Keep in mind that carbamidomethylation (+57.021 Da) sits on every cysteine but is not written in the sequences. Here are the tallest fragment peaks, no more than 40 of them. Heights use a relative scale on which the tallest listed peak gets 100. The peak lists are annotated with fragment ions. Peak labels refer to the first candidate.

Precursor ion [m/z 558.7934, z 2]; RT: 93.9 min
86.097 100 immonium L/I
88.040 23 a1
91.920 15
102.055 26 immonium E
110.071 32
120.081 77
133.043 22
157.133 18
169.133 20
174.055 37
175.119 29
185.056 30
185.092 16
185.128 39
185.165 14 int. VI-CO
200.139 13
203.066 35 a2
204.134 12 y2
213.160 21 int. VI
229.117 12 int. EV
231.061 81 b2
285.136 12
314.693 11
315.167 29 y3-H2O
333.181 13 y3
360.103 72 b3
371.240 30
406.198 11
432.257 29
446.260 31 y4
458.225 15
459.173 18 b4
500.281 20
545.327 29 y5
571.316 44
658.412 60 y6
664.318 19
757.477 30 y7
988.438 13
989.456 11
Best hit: DDEVIVLT[Formyl]GK
Match probability: 90%
Mods: formylation on T8
Precursor error: +1.1 ppm
Matched intensity: 52%
Backbone bonds with an ion: 7 of 9
Observed mass: 1115.572 Da
Order taken from the database: G9-K10

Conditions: The proteins had been digested by trypsin. MS instrument: Q Exactive | fragmentation: HCD.